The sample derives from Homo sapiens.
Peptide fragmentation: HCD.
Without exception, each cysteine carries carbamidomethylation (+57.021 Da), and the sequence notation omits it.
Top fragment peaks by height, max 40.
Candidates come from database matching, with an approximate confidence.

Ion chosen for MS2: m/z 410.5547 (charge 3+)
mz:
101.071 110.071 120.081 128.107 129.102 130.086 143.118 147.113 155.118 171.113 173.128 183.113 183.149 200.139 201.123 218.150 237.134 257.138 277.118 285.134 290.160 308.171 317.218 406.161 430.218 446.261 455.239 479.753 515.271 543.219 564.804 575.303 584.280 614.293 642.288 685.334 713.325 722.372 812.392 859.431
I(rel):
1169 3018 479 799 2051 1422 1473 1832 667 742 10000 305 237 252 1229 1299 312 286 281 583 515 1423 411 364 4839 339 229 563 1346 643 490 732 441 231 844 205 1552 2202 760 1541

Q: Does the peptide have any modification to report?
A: The answer is no.

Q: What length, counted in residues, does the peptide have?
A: Number of residues: 11.

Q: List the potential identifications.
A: {"TVAVHFEEVAK": "almost certain, 99%"}

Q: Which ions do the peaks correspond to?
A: {"imm(H)": 110.07, "imm(F)": 120.08, "y1-H2O": 129.10, "y1-NH3": 130.09, "int VA-CO": 143.12, "y1": 147.11, "int VA": 171.11, "a2": 173.13, "b2-H2O": 183.11, "y2-H2O": 200.14, "b2": 201.12, "y2": 218.15, "int VH": 237.13, "int HF-CO": 257.14, "int FE": 277.12, "int HF": 285.13, "int AVH": 308.17, "y3": 317.22, "int FEE": 406.16, "y7++": 430.22, "y4": 446.26, "int AVHF": 455.24, "y8++": 479.75, "y9++": 515.27, "int HFEE": 543.22, "y10++": 564.80, "y5": 575.30, "y6": 722.37, "y7": 859.43}

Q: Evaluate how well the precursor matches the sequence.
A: From the calculated m/z, 410.5557, an error of -2.4 ppm follows.